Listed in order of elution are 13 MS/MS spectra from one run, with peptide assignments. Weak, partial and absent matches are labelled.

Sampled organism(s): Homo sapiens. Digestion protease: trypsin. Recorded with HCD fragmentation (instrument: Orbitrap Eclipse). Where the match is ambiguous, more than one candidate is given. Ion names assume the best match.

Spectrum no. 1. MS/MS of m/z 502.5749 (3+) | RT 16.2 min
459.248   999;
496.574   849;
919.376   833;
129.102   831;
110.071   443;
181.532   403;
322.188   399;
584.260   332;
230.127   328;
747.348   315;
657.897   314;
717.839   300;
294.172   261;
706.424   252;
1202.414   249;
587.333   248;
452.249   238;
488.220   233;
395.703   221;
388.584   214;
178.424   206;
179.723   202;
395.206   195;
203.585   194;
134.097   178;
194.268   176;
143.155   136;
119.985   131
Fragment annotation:
  322.188 y2
  459.248 y3
  230.127 y3++
  587.333 y4
  294.172 y4++
  395.206 y6++
  717.839 y12++
  919.376 b9
  584.260 b11-NH3++
  496.574 prec-H2O+++
  110.071 imm H
Best match: ATDRGSESDKHFR - very likely
Theoretical neutral mass: 1504.7019 Da
Share of listed intensity explained: 54%
Stretches of unproven order: T2-E7, S8-D9, F12-R13

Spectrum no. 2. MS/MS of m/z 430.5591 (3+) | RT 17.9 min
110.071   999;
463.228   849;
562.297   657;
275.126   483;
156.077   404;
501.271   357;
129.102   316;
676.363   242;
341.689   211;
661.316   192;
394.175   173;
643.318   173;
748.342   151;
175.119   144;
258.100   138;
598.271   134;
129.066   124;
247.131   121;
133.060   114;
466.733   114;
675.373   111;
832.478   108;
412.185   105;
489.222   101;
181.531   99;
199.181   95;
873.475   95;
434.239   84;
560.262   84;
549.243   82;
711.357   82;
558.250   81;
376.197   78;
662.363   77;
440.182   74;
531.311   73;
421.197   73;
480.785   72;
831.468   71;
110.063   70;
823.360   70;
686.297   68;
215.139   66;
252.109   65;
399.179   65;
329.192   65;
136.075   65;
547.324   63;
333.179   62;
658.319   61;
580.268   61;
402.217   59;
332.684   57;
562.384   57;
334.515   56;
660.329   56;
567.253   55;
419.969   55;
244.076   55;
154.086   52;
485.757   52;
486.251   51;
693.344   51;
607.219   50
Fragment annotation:
  175.119 y1
  376.197 y3
  463.228 y4
  562.297 y5
  675.373 y6
  873.475 y8
  329.192 y6-H2O++
  399.179 b3-H2O
  598.271 b5-NH3
  711.357 b6-NH3
Best match: QC[+57.0215]KPTIVSNSR - near certain
Theoretical neutral mass: 1288.6558 Da
Share of listed intensity explained: 25%
Stretches of unproven order: Q1-K3, P4-T5, N9-S10

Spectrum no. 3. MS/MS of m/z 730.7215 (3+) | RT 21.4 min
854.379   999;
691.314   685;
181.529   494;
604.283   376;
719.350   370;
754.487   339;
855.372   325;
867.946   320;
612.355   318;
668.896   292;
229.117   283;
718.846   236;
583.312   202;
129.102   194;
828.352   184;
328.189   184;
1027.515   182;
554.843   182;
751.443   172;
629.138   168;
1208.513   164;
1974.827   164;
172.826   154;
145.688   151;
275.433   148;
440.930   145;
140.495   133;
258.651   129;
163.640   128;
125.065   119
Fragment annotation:
  604.283 y8
  691.314 y9
  854.379 y10
  718.846 y15++
  867.946 y18++
  229.117 b2
  328.189 b3
  754.487 b7
  554.843 b10++
  612.355 b11++
  668.896 b12++
  583.312 internal PKEDI
  719.350 y15++ 13C
Best match: VEVKKAVPKEDIYSGGGGGGSR - very likely
Theoretical neutral mass: 2189.1440 Da
Share of listed intensity explained: 60%
Stretches of unproven order: V1-E2, K5-V7, P8-E10, G15-R22

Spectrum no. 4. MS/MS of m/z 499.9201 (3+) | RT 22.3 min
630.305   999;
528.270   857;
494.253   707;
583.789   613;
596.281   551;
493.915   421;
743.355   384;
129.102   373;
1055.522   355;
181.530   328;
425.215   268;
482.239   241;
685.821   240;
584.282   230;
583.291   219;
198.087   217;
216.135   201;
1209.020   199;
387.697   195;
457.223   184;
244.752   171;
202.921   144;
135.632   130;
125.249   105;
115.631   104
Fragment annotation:
  482.239 y4
  596.281 y5
  743.355 y6
  1055.522 y9
  528.270 y9++
  583.291 y10-H2O++
  583.789 y10-NH3++
  198.087 b2-H2O
  425.215 b4-H2O
  493.915 prec-H2O+++
  494.253 prec-NH3+++
  216.135 internal SK
Best match: QSVQPSKFNSYGR - very likely
Theoretical neutral mass: 1496.7372 Da
Share of listed intensity explained: 60%
Stretches of unproven order: Q1-Q4, P5-K7, S10-R13

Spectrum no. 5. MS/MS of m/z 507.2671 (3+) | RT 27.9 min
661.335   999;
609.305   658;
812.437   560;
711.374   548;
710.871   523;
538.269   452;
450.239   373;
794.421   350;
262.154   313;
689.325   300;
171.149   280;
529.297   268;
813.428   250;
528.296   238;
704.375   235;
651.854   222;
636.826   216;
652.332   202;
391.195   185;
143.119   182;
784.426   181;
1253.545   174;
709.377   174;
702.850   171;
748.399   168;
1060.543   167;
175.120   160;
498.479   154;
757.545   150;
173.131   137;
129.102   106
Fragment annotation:
  175.120 y1
  262.154 y2
  391.195 y3
  538.269 y4
  609.305 y5
  661.335 y12++
  710.871 y13++
  812.437 b8
  652.332 y12-H2O++
  794.421 b8-H2O
  171.149 a2
  711.374 y13++ 13C
Best match: VVSRPDGTVAFESR - near certain
Theoretical neutral mass: 1518.7791 Da
Share of listed intensity explained: 58%
Stretches of unproven order: S3-T8

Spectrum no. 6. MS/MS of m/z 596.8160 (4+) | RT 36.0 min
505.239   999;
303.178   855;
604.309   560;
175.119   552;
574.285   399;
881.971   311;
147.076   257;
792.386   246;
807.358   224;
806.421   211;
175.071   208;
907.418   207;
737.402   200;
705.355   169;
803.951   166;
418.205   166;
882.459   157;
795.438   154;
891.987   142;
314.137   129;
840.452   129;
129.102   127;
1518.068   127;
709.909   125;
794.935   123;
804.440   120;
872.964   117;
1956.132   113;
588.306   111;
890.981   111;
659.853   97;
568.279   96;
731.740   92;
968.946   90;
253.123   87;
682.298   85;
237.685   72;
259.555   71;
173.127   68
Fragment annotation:
  175.119 y1
  303.178 y2
  418.205 y3
  505.239 y4
  253.123 y4++
  604.309 y5
  705.355 y6
  792.386 y7
  907.418 y8
  659.853 y12++
  737.402 y20+++
  175.071 b2
  840.452 b16++
  890.981 b17++
  881.971 b17-H2O++
  882.459 b17-NH3++
  147.076 a2
  314.137 internal PTD
Best match: SSPTDKHTLVKGIIDSTVSDQR - very likely
Theoretical neutral mass: 2383.2343 Da
Share of listed intensity explained: 66%
Stretches of unproven order: P3-V10, K11-I14

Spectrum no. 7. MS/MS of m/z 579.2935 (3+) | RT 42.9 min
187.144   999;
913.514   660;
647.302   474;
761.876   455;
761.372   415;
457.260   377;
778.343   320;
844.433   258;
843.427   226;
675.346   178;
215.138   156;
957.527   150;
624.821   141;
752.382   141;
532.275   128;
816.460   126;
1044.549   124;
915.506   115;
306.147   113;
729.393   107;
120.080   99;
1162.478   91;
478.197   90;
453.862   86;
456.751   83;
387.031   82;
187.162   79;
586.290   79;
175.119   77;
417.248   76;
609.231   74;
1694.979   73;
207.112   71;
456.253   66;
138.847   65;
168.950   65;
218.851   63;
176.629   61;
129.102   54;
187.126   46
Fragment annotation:
  816.460 y7
  913.514 y8
  457.260 y8++
  1044.549 y9
  624.821 y11++
  675.346 y12++
  761.372 y14++
  215.138 b2
  187.144 a2
  306.147 internal TGF
  120.080 imm F
  761.876 y14++ 13C
Best match: TLGDTGFMPPDKITRS - very likely
Theoretical neutral mass: 1734.8611 Da
Share of listed intensity explained: 54%
Stretches of unproven order: T1-L2, G3-D4, G6-F7, P10-S16

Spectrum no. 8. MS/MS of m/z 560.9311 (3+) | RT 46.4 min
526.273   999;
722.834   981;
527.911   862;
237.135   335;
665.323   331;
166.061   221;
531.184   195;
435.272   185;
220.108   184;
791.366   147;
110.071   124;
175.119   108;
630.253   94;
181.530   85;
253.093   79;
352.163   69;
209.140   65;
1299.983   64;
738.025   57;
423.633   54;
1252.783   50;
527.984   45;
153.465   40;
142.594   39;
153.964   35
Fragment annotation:
  175.119 y1
  435.272 y3
  665.323 y5
  526.273 y8++
  722.834 y11++
  791.366 y12++
  527.911 y12+++
  237.135 b2
  352.163 b3
  630.253 b5
  209.140 a2
  253.093 internal HD
  531.184 internal HDYD
  110.071 imm H
Best match: VHDYDMRVDDFLR - near certain
Theoretical neutral mass: 1679.7726 Da
Share of listed intensity explained: 84%
Stretches of unproven order: Y4-D5, M6-V8, F11-L12

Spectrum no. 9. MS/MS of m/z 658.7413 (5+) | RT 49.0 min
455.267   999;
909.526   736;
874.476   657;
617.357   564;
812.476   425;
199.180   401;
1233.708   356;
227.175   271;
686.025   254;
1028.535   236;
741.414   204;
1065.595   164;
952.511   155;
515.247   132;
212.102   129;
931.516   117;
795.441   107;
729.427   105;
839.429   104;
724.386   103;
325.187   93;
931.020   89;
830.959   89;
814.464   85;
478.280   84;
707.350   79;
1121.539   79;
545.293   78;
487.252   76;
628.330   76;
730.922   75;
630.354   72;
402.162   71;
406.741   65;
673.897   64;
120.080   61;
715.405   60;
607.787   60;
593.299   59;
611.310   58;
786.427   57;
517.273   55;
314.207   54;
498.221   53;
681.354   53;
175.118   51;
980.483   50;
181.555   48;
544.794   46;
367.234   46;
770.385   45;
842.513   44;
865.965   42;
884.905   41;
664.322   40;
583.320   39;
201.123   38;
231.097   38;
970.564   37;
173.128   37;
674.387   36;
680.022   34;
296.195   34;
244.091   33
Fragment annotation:
  175.118 y1
  517.273 y5
  630.354 y6
  729.427 y7
  842.513 y8
  970.564 y9
  1028.535 y19++
  686.025 y19+++
  201.123 b2
  1121.539 b10
  173.128 a2
  120.080 imm F
Best match: LSTGREAVC[+57.0215]FIPGEGHTLQEHQIVLVEGGR - very likely
Theoretical neutral mass: 3288.6673 Da
Share of listed intensity explained: 12%
Stretches of unproven order: L1-S2, T3-F10, P12-H21, V26-G29
Further peaks fit a co-eluting peptide: ILSAENIPNLPPGGGLAGKR, charge 3, m/z 658.71; its peaks: b2 227.175, b3 314.207, b6 628.330, b7 741.414, y9 812.476, y10 909.526, b9 952.511, b10 1065.595, y13 1233.708

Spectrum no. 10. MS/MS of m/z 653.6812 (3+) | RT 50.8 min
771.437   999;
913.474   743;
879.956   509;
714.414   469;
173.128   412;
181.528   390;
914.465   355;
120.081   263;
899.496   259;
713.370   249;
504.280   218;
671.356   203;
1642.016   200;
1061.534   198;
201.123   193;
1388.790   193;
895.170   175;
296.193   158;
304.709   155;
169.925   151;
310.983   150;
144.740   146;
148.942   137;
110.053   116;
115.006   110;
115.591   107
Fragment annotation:
  504.280 y4
  714.414 y6
  771.437 y7
  899.496 y8
  879.956 y15++
  201.123 b2
  671.356 b6
  913.474 b8
  173.128 a2
  120.081 imm F
Best match: SLAERNLEFQGPLEISR - very likely
Theoretical neutral mass: 1958.0221 Da
Share of listed intensity explained: 59%
Stretches of unproven order: S1-L2, A3-N6, L7-E8, P12-L13, E14-R17

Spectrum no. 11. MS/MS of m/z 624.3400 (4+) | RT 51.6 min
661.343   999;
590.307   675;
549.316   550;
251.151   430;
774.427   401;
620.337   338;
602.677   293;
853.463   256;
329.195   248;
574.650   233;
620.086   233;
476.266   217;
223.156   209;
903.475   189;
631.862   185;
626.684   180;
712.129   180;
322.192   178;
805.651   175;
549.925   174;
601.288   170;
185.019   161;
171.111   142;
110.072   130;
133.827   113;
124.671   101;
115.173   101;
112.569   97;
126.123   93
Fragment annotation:
  329.195 y3
  476.266 y4
  590.307 y5
  661.343 y6
  774.427 y7
  903.475 y8
  251.151 b2
  322.192 b3
  549.316 b5
  631.862 b11++
  223.156 a2
  620.086 prec-NH3++++
  110.072 imm H
  620.337 prec-NH3++++ 13C
Best match: HLALNLQEKSKLESELANFGPR - very likely
Theoretical neutral mass: 2493.3340 Da
Share of listed intensity explained: 67%
Stretches of unproven order: H1-L2, L4-N5, L6-K11, L12-S14, G20-R22

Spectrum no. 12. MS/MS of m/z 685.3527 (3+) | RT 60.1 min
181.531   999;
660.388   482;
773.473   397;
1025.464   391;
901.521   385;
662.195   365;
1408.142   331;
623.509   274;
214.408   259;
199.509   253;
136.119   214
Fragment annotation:
  660.388 y5
  773.473 y6
  901.521 y7
  1025.464 b10
Best match: EGSPRDNPTAQQIMQLLR - toss-up

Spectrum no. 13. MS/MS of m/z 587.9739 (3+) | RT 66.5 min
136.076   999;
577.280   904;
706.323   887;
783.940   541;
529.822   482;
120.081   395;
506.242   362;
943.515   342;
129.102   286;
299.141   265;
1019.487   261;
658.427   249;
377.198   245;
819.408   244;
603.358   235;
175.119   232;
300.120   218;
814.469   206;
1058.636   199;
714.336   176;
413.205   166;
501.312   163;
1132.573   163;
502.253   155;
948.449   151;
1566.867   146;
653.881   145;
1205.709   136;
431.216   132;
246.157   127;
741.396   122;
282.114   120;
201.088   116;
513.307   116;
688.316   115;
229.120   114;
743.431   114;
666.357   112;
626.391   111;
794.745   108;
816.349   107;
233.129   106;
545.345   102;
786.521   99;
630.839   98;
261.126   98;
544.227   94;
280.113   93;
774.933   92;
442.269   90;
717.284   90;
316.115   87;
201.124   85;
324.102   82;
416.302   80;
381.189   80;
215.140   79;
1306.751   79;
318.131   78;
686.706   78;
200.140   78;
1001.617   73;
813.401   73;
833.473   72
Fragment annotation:
  175.119 y1
  246.157 y2
  377.198 y3
  506.242 y4
  577.280 y5
  706.323 y6
  819.408 y7
  948.449 y8
  1019.487 y9
  1132.573 y10
  630.839 y11++
  666.357 y12++
  318.131 b3
  431.216 b4
  502.253 b5
  743.431 b7
  814.469 b8
  943.515 b9
  688.316 y6-H2O
  300.120 b3-H2O
  413.205 b4-H2O
  200.140 internal AK
  201.088 internal AE
  215.140 internal TL
  442.269 internal KIAE
Best match: [+42.0106]-SSTLAKIAEIEAEMAR - near certain
Theoretical neutral mass: 1760.8979 Da
Share of listed intensity explained: 46%
Stretches of unproven order: S1-T3